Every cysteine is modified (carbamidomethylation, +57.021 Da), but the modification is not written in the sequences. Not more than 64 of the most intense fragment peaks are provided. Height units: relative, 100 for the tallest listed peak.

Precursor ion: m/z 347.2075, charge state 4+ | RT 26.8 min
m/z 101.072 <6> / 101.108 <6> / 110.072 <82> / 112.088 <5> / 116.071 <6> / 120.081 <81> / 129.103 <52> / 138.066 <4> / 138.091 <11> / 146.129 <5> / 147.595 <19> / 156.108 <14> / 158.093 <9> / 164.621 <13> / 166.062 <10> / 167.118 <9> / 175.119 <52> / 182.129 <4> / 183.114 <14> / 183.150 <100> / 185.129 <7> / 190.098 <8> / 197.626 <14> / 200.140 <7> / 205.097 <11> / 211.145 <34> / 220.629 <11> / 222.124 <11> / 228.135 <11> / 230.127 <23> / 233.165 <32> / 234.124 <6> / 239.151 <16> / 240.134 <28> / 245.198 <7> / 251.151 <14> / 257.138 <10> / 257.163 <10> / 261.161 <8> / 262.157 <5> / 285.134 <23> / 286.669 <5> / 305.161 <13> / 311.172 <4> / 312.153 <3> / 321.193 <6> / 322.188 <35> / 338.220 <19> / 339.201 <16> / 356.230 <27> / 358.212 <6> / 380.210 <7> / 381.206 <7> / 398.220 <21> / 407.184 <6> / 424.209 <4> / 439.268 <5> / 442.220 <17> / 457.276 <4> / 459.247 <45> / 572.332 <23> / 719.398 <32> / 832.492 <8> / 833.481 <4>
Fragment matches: {"175.119": "y1 +R", "322.188": "y2 +F", "459.247": "y3 +H", "230.127": "y3++", "572.332": "y4 +I", "286.669": "y4++", "719.398": "y5 +F", "832.492": "y6 +L", "257.163": "b2 +KQ", "356.230": "b3 +V", "457.276": "b4 +T", "158.093": "y1-NH3", "305.161": "y2-NH3", "442.220": "y3-NH3", "239.151": "b2-H2O", "240.134": "b2-NH3", "338.220": "b3-H2O", "339.201": "b3-NH3", "439.268": "b4-H2O", "220.629": "b4-NH3++", "101.108": "a1", "183.150": "int. PL-CO", "200.140": "int. QV-CO", "211.145": "int. PL", "228.135": "int. QV", "233.165": "int. LF-CO", "251.151": "int. IH", "257.138": "int. HF-CO", "261.161": "int. LF", "285.134": "int. HF", "358.212": "int. PLF", "398.220": "int. FIH", "101.072": "immonium Q", "110.072": "immonium H", "112.088": "immonium R-NH3", "120.081": "immonium F"}
Putative peptide: KQVTPLFIHFR
Probability: 0.99
Mods: none
Molecular formula: C67H104N18O14
Explained intensity: 76%
Organism: Homo sapiens
Measured neutral mass: 1384.801 Da

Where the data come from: Species sampled: Homo sapiens. Urinary exosomes isolated from human urine; proteins digested, peptides fractionated for deep proteome analysis; ubiquitin-remnant (K-GG) peptides enriched by immunoprecipitation; LC-MS/MS on Q Exactive. Experimental condition: material: urinary exosomes. Enzyme: trypsin. Method used for fragmentation: HCD.